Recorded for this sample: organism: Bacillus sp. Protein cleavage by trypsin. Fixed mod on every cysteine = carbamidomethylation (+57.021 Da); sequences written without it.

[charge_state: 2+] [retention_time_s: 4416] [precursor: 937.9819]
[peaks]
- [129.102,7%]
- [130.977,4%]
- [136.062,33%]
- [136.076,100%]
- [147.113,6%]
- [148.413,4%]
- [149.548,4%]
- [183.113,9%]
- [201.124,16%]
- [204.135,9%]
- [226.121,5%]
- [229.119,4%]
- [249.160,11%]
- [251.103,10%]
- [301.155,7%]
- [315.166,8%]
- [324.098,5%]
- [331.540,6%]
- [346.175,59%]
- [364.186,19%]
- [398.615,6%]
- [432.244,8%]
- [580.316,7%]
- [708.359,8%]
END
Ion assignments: y_1 at 147.113; y_2 at 204.135; y_4 at 432.244; y_6 at 708.359; b_2 at 201.124; b_3 at 364.186; y_1-18 at 129.102; y_3-18 at 315.166; b_2-18 at 183.113; b_3-18 at 346.175; int(VE) at 229.119; int(SY) at 251.103; immonium Y at 136.076
Possible identities: {"ISYISTGGGAFLEFVEGK": "probable"}
Molecular formula: C87H131N19O27; Precursor mass error: +1.6 ppm; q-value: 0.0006